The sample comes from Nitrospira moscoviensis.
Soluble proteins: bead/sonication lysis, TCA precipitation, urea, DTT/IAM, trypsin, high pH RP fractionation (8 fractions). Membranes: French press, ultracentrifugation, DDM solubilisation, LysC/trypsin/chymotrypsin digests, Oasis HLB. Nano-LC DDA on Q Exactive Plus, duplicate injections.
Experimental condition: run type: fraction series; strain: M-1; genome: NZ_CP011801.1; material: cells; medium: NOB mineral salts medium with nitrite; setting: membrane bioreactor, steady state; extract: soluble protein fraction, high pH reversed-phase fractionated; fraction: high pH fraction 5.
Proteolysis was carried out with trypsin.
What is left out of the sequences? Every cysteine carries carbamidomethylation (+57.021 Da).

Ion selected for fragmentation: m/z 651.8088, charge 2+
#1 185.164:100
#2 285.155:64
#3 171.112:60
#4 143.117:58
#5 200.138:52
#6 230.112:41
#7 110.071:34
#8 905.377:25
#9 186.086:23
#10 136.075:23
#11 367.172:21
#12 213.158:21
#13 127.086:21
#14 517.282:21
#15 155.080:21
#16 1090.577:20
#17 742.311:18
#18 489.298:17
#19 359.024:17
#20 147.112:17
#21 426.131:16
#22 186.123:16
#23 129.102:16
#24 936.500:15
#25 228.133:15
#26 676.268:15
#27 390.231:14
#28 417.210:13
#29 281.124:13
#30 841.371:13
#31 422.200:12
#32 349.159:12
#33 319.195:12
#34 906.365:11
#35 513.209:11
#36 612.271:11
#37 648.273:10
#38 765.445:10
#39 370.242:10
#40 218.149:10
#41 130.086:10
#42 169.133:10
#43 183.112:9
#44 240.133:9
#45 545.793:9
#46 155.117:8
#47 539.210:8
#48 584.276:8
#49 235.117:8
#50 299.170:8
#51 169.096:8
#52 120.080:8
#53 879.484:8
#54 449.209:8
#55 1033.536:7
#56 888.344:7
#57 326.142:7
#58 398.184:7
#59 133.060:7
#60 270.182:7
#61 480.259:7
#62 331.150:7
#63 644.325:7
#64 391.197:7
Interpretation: VANLYDM[Oxidation]IHPN
Posterior probability: 99%
Mods: oxidation on M7; Chemical formula: C57H87N15O18S; Calculated mass: 1301.6074 Da; Precursor mass error: -3.4 ppm; Protein match: Peroxiredoxin (bcp3, A0A0K2GCR5); Protein positions: 104-114; Protein's organism: Nitrospira moscoviensis; Neutral mass: 1301.603 Da; Specificity: one end was not made by the enzyme
Fragment matches:
  110.07 Imm-H
  133.06 y1
  136.08 Imm-Y
  143.12 a2
  171.11 b2
  230.11 y2
  285.16 b3
  299.17 int(ANL)
  349.16 y3-H2O
  367.17 y3
  391.20 int(NLY)
  398.18 int(M[Oxidation]IH)
  426.13 int(YDM[Oxidation])
  480.26 y4
  513.21 int(DM[Oxidation]IH)
  742.31 y6
  888.34 y7-NH3
  905.38 y7